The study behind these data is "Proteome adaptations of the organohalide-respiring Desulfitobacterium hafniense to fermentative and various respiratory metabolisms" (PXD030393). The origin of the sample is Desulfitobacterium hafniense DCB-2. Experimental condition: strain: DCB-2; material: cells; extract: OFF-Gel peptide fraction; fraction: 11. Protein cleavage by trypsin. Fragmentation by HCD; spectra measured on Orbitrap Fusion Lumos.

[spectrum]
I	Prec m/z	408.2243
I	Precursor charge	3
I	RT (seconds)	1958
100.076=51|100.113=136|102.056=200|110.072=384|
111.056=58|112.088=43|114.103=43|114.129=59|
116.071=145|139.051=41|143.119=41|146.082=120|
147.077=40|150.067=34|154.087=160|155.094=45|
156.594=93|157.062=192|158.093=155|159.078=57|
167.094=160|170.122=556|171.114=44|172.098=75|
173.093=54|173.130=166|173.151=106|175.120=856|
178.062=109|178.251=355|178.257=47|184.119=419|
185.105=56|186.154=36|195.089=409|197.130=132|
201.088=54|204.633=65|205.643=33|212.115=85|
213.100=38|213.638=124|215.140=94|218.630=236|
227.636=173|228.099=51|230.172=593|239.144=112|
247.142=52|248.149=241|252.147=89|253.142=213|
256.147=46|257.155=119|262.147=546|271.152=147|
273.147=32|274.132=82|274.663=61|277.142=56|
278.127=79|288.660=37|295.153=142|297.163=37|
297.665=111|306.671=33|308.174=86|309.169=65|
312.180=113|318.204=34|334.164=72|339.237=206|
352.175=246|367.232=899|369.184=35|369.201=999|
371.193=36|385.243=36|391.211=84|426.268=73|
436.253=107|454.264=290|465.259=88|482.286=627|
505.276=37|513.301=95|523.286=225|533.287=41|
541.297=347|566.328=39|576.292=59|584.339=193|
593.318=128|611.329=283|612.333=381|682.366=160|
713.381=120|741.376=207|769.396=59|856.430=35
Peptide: (tmt)-HSSAEIGHR (prob. 0.99)
Mods: a TMT 6/10/11-plex tag on the N-terminus; Molecular formula: C48[13C]4H84N17[15N]O16; Calculated monoisotopic mass: 1221.6417 Da; Backbone bonds with an ion: 8 of 8; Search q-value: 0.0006; Source protein: Nicotinate-nucleotide--dimethylbenzimidazole phosphoribosyltransferase (cobT, B8G2F3); Taxon: Desulfitobacterium hafniense; Neutral mass: 1221.651 Da; Order not fixed by the main ion series: none
Peak annotations: 175.120 y1; 312.180 y2; 156.594 y2^2; 369.201 y3; 185.105 y3^2; 482.286 y4; 611.329 y5; 682.366 y6; 769.396 y7; 856.430 y8; 367.232 b1; 184.119 b1^2; 454.264 b2; 227.636 b2^2; 541.297 b3; 271.152 b3^2; 612.333 b4; 306.671 b4^2; 741.376 b5; 371.193 b5^2; 158.093 y1-NH3; 295.153 y2-NH3; 352.175 y3-NH3; 465.259 y4-NH3; 593.318 y5-H2O; 297.163 y5-H2O^2; 436.253 b2-H2O; 218.630 b2-H2O^2; 523.286 b3-H2O; 262.147 b3-H2O^2; 297.665 b4-H2O^2; 339.237 a1; 426.268 a2; 513.301 a3; 584.339 a4; 713.381 a5; 143.119 internal IG-CO; 159.078 internal SA; 167.094 internal GH-CO; 171.114 internal IG; 173.093 internal AE-CO; 195.089 internal GH; 201.088 internal AE; 308.174 internal IGH; 102.056 E immonium; 110.072 H immonium; 112.088 R-NH3 immonium; 230.172 tag ion